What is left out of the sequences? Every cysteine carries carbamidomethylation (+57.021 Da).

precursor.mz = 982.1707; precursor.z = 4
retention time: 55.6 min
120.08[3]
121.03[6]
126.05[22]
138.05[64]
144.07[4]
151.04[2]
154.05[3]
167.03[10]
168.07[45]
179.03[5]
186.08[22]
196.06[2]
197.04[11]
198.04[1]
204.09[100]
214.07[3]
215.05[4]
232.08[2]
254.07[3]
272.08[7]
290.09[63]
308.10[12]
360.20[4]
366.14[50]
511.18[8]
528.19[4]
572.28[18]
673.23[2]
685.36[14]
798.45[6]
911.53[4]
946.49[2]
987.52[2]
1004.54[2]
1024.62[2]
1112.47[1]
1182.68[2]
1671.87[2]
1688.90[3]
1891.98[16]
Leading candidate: YTGN[+2236.7623]ASALLILPDQGR
ID confidence: highly likely, 90%
Molecular formula: C158H257N27O87
Theoretical neutral mass: 3924.6516 Da
Intensity explained: 82%
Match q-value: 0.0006
Stretches of unproven order: Y1-A5, S6-A7, P12-D13, Q14-R16
Annotated peaks: y_3 +QGR 360.20 | y_5 +PD 572.28 | y_6 +L 685.36 | y_7 +I 798.45 | y_8 +L 911.53 | y_9 +L 1024.62 | y_11 +SA 1182.68 | b_10 1004.54 | b_10-NH3 987.52 | oxonium HexNAc fragment 138.05 | oxonium HexNAc fragment 144.07 | oxonium HexNAc-2H2O 168.07 | oxonium HexNAc-H2O 186.08 | oxonium HexNAc 204.09 | oxonium NeuGc-H2O 290.09 | oxonium NeuGc 308.10 | oxonium HexHexNAc 366.14 | oxonium Hex2HexNAc 528.19 | Y1^2 946.49 | Y0 1688.90 | Y1 1891.98

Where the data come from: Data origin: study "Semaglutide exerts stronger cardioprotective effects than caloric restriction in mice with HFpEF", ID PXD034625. Sample species: Mus musculus. Recorded for this sample: material: blood plasma. The proteins were cleaved with trypsin. Precursors were fragmented using HCD.